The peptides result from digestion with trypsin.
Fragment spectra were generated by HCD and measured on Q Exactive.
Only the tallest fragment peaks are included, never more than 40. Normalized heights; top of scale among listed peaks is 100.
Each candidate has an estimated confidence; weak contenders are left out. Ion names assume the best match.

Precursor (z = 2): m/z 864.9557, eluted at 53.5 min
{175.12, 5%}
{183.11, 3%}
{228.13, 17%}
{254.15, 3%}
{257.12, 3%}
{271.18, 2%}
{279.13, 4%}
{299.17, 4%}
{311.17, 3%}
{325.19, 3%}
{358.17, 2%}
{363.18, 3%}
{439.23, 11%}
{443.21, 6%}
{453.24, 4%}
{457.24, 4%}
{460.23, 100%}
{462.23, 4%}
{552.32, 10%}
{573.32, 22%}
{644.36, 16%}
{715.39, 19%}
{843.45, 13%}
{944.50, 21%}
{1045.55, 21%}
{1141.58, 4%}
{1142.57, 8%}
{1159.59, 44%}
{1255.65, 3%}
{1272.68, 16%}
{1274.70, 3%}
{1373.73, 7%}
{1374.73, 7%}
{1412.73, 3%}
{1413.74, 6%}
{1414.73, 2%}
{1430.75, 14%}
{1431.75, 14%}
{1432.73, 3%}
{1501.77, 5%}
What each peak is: y1+ at 175.12; y3+ at 363.18; y4+ at 460.23; y5+ at 573.32; y6+ at 644.36; y7+ at 715.39; y8+ at 843.45; y9+ at 944.50; y10+ at 1045.55; y11+ at 1159.59; y12+ at 1272.68; y13+ at 1373.73; y14+ at 1430.75; y15+ at 1501.77; b3+ at 228.13; b4+ at 299.17; b6+ at 457.24; y4-NH3+ at 443.21; y11-H2O+ at 1141.58; y11-NH3+ at 1142.57; y12-NH3+ at 1255.65; y14-H2O+ at 1412.73; b6-H2O+ at 439.23; b7-H2O+ at 552.32; a4+ at 271.18; y13+ iso1 at 1374.73; y14+ iso1 at 1431.75
Possible sequences: {"GAVAGTLNTTQAALPGMR": "99%"}
PTMs: none | Elemental formula: C72H125N23O24S | Calculated monoisotopic mass: 1727.8989 Da | Bond coverage: 14 of 17